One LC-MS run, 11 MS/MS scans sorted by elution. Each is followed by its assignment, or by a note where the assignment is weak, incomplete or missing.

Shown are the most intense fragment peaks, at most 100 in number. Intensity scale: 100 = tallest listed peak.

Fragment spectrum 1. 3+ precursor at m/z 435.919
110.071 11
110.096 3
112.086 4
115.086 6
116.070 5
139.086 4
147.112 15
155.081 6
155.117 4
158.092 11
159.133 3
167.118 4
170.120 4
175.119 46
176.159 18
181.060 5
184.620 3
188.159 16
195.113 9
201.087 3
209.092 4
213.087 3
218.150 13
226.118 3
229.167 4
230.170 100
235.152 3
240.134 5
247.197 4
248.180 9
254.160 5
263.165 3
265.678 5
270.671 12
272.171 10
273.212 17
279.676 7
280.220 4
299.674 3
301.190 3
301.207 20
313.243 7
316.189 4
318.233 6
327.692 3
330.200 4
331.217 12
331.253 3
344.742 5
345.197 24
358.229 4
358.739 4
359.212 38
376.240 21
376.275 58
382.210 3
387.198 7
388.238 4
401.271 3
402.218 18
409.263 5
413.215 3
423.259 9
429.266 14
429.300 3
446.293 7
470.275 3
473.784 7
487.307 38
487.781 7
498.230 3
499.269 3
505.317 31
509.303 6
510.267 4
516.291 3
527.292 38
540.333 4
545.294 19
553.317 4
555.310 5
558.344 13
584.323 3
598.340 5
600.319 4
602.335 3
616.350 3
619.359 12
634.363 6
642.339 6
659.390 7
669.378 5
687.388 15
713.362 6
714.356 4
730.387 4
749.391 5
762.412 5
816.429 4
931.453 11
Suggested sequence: EK(tmt)AENEK(tmt) (95%)
Taxon: Homo sapiens
Assignments:
ion	m/z
intact tag	230.17
b2-H2O^2+	235.15
b3-H2O^2+	270.67
b3^2+	279.68
y1	376.28
b2	487.31
y2	505.32
b3-H2O	540.33
b3	558.34
y3-NH3	602.34
y3	619.36
a4	659.39
b4-H2O	669.38
b4	687.39
y4-H2O	730.39

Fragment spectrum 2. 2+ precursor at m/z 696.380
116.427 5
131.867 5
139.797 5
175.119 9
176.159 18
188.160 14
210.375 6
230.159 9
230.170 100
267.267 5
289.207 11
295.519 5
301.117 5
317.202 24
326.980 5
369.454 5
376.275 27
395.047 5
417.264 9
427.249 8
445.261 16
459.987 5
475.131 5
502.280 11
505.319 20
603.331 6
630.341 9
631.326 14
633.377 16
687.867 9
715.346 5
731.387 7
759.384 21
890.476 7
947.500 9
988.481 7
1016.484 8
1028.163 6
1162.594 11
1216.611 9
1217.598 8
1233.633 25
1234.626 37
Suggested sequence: (tmt)-SQGQ(deam)QQEK(tmt) (50%); (tmt)-SQGQQ(deam)QEK(tmt) (45%)
Localization is not certain.
Taxon: Homo sapiens
Assignments (first sequence):
ion	m/z
intact tag	230.17
a1	289.21
b1	317.20
y1	376.28
a2	417.26
b2-H2O	427.25
b2	445.26
b3	502.28
y2	505.32
a4	603.33
b4	631.33
y3	633.38
p-NH3^2+	687.87
a5	731.39
b5	759.38
y5	890.48
y6	947.50
b7	1016.48

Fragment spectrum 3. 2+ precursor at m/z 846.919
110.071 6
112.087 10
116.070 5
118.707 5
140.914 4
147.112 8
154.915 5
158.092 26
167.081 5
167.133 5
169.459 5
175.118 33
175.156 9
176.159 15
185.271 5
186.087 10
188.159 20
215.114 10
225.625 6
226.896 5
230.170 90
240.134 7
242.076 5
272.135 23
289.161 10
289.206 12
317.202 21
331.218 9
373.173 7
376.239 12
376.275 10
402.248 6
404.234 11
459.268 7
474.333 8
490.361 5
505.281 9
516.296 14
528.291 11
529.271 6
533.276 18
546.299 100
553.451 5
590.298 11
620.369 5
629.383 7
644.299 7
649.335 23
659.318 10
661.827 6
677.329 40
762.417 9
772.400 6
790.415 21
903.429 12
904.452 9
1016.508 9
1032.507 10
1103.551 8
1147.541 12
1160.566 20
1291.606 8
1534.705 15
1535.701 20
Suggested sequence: (tmt)-SSEGSLGGQN(deam)SGIGGR (99%)
Taxon: Homo sapiens
Assignments:
ion	m/z
imm R-NH3	112.09
y1-NH3	158.09
y1	175.12
int. GQ	186.09
y2-NH3	215.11
intact tag	230.17
y3-NH3	272.14
y3	289.16
a1	289.21
b1	317.20
int. N(deam)SGI	373.17
a2	376.24
y4	402.25
b2	404.23
y5	459.27
a3	505.28
y6-H2O	528.29
y6-NH3	529.27
b3	533.28
y6	546.30
b4	590.30
y7-NH3	644.30
a5	649.34
b5-H2O	659.32
b5	677.33
a6	762.42
b6-H2O	772.40
b6	790.42
y10	903.43
b8	904.45
y11	1016.51
b9	1032.51
y12	1103.55
b10	1147.54
y13	1160.57
b12	1291.61

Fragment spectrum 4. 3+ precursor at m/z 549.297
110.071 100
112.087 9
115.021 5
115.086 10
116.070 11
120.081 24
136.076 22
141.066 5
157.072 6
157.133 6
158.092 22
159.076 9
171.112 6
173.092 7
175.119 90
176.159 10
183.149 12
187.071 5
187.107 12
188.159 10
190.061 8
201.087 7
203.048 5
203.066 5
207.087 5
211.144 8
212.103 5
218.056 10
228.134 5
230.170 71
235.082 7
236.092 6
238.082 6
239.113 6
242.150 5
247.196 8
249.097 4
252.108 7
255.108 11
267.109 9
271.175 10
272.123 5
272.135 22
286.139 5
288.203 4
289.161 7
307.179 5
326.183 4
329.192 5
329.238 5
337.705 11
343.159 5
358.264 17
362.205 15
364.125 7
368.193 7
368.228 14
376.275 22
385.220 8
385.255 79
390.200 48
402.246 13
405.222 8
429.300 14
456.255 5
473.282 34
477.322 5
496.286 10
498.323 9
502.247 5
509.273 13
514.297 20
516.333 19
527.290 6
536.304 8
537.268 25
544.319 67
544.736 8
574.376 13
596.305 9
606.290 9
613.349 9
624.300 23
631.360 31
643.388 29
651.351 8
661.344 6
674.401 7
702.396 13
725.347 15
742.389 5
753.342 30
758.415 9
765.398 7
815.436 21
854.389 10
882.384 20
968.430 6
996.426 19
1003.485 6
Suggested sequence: K(tmt)ASDAEGDVAALNR (75%); (tmt)-KASDAEGDVAALNR (20%)
Localization is not certain.
Taxon: Homo sapiens
Assignments (first sequence):
ion	m/z
imm R-NH3	112.09
y1-NH3	158.09
y1	175.12
intact tag	230.17
int. VAA	242.15
int. GDV	272.12
y2-NH3	272.14
int. DVA	286.14
y2	289.16
b4-H2O^2+	307.18
int. GDVA	343.16
y3-NH3	385.22
y3	402.25
b2	429.30
y4-NH3	456.26
y4	473.28
b3-H2O	498.32
b8^2+	502.25
b3	516.33
y5-NH3	527.29
y5	544.32
b4-H2O	613.35
b4	631.36
y6	643.39
a5	674.40
b5	702.40
y7	758.42
y8	815.44
b8	1003.49

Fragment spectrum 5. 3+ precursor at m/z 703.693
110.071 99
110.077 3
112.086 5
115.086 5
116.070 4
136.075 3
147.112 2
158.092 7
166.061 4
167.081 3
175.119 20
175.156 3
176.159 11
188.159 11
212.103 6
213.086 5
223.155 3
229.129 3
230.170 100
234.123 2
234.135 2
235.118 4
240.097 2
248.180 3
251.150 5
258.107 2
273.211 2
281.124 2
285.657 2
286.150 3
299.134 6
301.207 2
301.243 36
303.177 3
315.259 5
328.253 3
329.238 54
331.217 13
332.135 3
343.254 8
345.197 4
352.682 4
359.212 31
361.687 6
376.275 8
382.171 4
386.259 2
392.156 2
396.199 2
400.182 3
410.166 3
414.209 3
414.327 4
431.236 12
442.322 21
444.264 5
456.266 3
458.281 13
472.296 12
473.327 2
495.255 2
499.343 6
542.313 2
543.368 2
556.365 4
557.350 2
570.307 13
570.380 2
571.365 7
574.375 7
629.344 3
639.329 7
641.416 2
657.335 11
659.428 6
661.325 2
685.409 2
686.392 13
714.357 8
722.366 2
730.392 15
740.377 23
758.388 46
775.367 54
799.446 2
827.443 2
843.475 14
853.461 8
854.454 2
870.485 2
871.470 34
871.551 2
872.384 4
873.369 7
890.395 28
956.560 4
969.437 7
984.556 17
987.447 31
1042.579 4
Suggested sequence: (tmt)-EPNSTILHPN(deam)GGTEQGAR as its M+1 isotope (90%)
Taxon: Homo sapiens
Assignments:
ion	m/z
imm H	110.07
imm R-NH3	112.09
y1-NH3	158.09
y1	175.12
int. PN	212.10
int. PN(deam)	213.09
int. LH-CO	223.16
y2-NH3	229.13
intact tag	230.17
int. HP	235.12
int. EQ-H2O	240.10
int. LH	251.15
int. EQ	258.11
int. PNS-H2O	281.12
y3-NH3	286.15
int. PNS	299.13
y3	303.18
a1	331.22
b1	359.21
int. PNST	400.18
y4-NH3	414.21
y4	431.24
b2	456.27
a3	542.31
b3	570.31
a4	629.34
b4-H2O	639.33
b4	657.34
y6	661.33
a5	730.39
b5-H2O	740.38
b5	758.39
y8	775.37
a6	843.48
b6-H2O	853.46
b6	871.47
y9-H2O	872.38
y9-NH3	873.37
y9	890.40
a7	956.56
y10-H2O	969.44
b7	984.56
y10	987.45

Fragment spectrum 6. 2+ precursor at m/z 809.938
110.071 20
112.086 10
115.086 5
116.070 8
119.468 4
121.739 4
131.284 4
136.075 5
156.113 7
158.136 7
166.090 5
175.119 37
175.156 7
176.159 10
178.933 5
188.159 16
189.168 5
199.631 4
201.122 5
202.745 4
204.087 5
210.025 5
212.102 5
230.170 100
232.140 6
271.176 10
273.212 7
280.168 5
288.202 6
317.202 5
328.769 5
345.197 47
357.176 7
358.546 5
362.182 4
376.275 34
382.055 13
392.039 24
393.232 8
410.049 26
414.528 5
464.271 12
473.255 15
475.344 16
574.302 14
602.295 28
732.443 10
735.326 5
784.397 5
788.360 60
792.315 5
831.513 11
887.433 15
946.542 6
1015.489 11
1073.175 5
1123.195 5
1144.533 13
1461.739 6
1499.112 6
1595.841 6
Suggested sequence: (tmt)-N(deam)QEADVQEVK(tmt) (99%)
Taxon: Homo sapiens
Assignments:
ion	m/z
intact tag	230.17
a1	317.20
b1	345.20
int. VQE	357.18
y1	376.28
b2	473.26
y2	475.34
a3	574.30
b3	602.30
y4	732.44
b5	788.36
y5	831.51
b6	887.43
y6	946.54
b7	1015.49
b8	1144.53

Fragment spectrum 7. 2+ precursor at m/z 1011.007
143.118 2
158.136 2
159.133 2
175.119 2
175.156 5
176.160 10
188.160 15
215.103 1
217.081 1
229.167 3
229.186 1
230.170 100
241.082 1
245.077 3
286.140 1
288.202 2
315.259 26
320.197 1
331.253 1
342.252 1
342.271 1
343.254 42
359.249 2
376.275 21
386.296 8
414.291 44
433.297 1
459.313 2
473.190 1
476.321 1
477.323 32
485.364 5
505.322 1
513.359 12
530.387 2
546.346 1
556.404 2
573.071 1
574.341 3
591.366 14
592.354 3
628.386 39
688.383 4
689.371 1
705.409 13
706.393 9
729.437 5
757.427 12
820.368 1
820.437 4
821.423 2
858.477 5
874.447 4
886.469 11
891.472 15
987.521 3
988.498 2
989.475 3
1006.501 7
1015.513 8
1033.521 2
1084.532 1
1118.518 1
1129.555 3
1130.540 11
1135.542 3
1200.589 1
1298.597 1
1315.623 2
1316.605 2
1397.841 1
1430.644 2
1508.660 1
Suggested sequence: (tmt)-LAVDEEEN(deam)ADNNTK(tmt) (70%); (tmt)-LAVDEEENADN(deam)NTK(tmt) (25%)
Localization is not certain.
Taxon: Homo sapiens
Assignments (first sequence):
ion	m/z
int. VD	215.10
int. DE-CO	217.08
intact tag	230.17
int. DE	245.08
int. AVD	286.14
a1	315.26
b1	343.25
y1-NH3	359.25
y1	376.28
a2	386.30
b2	414.29
y2-H2O	459.31
int. VDEE	473.19
y2	477.32
a3	485.36
b3	513.36
y3-NH3	574.34
y3	591.37
b4	628.39
y4-NH3	688.38
y4	705.41
a5	729.44
b5	757.43
y5	820.44
a6	858.48
y6-NH3	874.45
b6	886.47
y6	891.47
a7	987.52
y7-H2O	988.50
y7-NH3	989.48
y7	1006.50
b7	1015.51
y8-NH3	1118.52
b8	1130.54
y8	1135.54
b10-H2O	1298.60
b10	1316.61
b11	1430.64
y11	1508.66

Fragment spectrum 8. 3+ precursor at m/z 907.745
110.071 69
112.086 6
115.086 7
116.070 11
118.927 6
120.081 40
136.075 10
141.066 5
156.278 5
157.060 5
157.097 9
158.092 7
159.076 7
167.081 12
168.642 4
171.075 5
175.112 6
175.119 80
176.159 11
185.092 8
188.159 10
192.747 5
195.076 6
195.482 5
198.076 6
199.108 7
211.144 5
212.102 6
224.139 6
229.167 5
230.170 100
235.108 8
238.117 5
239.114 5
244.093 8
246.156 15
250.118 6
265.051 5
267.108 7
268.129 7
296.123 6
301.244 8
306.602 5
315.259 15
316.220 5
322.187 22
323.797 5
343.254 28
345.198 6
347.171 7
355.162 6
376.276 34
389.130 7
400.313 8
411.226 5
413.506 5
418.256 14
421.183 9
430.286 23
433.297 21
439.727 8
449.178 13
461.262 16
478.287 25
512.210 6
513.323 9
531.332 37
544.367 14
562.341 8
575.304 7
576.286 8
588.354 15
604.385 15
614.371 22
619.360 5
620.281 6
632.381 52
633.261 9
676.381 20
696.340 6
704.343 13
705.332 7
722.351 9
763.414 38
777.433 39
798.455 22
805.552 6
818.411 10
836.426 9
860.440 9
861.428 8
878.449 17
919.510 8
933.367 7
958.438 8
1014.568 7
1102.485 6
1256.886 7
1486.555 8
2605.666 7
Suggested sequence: (tmt)-LSTTPS(ph)PTSS(ph)LHEDGVEDFRR as its M+1 isotope (25%); (tmt)-LSTTPS(ph)PTS(ph)SLHEDGVEDFRR as its M+1 isotope (25%); (tmt)-LSTTPSPTS(ph)S(ph)LHEDGVEDFRR as its M+1 isotope (20%); (tmt)-LSTTPS(ph)PT(ph)SSLHEDGVEDFRR as its M+1 isotope (15%)
Localization is not certain.
Taxon: Homo sapiens
Assignments (first sequence):
ion	m/z
imm H	110.07
imm R-NH3	112.09
imm F	120.08
y1-NH3	158.09
y1	175.12
intact tag	230.17
a1	315.26
b1	343.25
b2	430.29
y7^2+	439.73
y3-NH3	461.26
y3	478.29
b3-H2O	513.32
b3	531.33
y4-H2O	575.30
y4-NH3	576.29
a4	604.39
b4-H2O	614.37
b4	632.38
y5-H2O	704.34
y5-NH3	705.33
y5	722.35
b6-H3PO4	798.46
y7-H2O	860.44
y7-NH3	861.43
y7	878.45

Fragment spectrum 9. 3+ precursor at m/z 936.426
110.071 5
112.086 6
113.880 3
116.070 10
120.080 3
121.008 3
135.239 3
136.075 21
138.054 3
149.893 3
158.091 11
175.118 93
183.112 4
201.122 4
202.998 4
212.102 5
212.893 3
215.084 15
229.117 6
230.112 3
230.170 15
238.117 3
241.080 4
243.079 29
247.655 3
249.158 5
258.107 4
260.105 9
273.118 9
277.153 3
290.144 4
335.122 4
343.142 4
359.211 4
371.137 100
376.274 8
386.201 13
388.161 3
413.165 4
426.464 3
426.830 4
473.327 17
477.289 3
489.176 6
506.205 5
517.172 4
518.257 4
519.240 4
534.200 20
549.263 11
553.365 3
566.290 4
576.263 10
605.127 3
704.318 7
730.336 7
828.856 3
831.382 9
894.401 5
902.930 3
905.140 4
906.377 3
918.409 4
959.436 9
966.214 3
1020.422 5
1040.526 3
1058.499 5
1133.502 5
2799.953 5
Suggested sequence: (tmt)-EC(cam)GPGTQVQ(deam)EVVC(cam)INSDGEEVDR (80%); (tmt)-EC(cam)GPGTQVQEVVC(cam)INSDGEEVDR as its M+1 isotope (10%)
Either deamidation, or the instrument picked a heavier isotope.
Taxon: Homo sapiens
Assignments (first sequence):
ion	m/z
imm R-NH3	112.09
y1-NH3	158.09
y1	175.12
int. GPG	212.10
intact tag	230.17
y2-NH3	273.12
y2	290.14
b1	359.21
int. GTQV	386.20
int. C(cam)IN	388.16
y4	518.26
b2	519.24
b3	576.26
y6	704.32
b5	730.34
b6	831.38
y8	906.38
b7	959.44
y9	1020.42
y10	1133.50

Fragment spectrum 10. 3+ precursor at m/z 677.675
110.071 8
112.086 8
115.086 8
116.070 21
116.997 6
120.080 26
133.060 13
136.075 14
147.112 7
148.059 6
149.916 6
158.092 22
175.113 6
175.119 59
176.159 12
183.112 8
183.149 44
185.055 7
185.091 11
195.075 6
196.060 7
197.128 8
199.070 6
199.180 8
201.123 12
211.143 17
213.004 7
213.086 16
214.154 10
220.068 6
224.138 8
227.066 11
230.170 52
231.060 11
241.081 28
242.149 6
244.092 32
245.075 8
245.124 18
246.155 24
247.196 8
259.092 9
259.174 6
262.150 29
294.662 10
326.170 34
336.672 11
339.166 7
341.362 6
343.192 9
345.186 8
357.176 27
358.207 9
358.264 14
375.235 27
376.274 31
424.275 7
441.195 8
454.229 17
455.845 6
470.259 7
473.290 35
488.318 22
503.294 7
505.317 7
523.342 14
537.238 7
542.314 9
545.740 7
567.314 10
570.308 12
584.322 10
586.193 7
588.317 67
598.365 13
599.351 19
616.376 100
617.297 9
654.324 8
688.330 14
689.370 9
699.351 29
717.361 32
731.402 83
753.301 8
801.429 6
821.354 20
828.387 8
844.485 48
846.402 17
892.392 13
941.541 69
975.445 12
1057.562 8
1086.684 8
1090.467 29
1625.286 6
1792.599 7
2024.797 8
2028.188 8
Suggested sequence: K(tmt)DDEEEDPLDQLISR (98%)
Taxon: Homo sapiens
Assignments:
ion	m/z
imm R-NH3	112.09
y1-NH3	158.09
y1	175.12
int. IS-H2O	183.11
int. PL-CO	183.15
int. DP-CO	185.09
int. IS	201.12
int. PL	211.14
int. DP	213.09
int. QL-CO	214.15
int. DE-H2O	227.07
intact tag	230.17
int. DD	231.06
int. EE-H2O	241.08
int. QL	242.15
int. DQ	244.09
int. DE	245.08
y2-NH3	245.12
int. EE	259.09
y2	262.15
b3^2+	294.66
int. DPL	326.17
int. LDQ	357.18
y3-NH3	358.21
y3	375.24
int. DPLD	441.20
int. PLDQ	454.23
int. LDQL	470.26
b2	473.29
y4	488.32
b7^2+	545.74
int. PLDQL	567.31
b3-H2O	570.31
b3	588.32
y5-H2O	598.37
y5-NH3	599.35
y5	616.38
a4	689.37
b4-H2O	699.35
b4	717.36
y6	731.40
b5-H2O	828.39
y7	844.49
b5	846.40
y8	941.54
b6	975.45
b7	1090.47

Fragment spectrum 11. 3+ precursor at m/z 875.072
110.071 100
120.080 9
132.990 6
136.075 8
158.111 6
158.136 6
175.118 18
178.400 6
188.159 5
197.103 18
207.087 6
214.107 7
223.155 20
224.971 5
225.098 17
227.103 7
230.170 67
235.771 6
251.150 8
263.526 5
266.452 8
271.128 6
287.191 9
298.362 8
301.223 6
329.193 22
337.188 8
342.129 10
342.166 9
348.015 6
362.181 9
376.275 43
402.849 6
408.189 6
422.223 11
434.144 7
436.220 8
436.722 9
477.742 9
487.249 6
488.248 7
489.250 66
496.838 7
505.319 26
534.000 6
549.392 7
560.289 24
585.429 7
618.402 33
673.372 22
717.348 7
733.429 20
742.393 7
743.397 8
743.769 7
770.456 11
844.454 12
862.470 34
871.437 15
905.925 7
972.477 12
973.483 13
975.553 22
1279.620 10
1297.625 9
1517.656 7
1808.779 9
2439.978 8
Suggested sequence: (tmt)-GSDALS(ph)ETSSVS(ph)HIEDLEK(tmt) as its M+1 isotope (55%); (tmt)-GSDALS(ph)ETSS(ph)VSHIEDLEK(tmt) as its M+1 isotope (15%); (tmt)-GSDALS(ph)ETS(ph)SVSHIEDLEK(tmt) as its M+1 isotope (15%)
Localization is not certain.
Taxon: Homo sapiens
Assignments (first sequence):
ion	m/z
imm H	110.07
int. HI-CO	223.16
intact tag	230.17
int. HI	251.15
b1	287.19
y1	376.28
b3	489.25
y2	505.32
b4	560.29
y3	618.40
b5	673.37
y4	733.43
b6-H3PO4	742.39
b6-H3PO4 iso1	743.40
y5-H2O	844.45
y5	862.47
b7-H3PO4	871.44
b8-H3PO4	972.48
b8-H3PO4 iso1	973.48
y6	975.55
y8	1279.62

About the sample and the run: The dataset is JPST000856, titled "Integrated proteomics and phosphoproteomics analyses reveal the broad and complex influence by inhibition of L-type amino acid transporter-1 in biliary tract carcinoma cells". The origin of the sample is Homo sapiens. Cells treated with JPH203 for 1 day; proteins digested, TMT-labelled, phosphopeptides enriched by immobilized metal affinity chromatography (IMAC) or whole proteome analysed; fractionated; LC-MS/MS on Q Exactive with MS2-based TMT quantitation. Experimental condition: strain: KKU-100; material: biliary tract cancer cells; extract: whole proteome. Digested with trypsin. The experiment used Q Exactive as its mass spectrometer.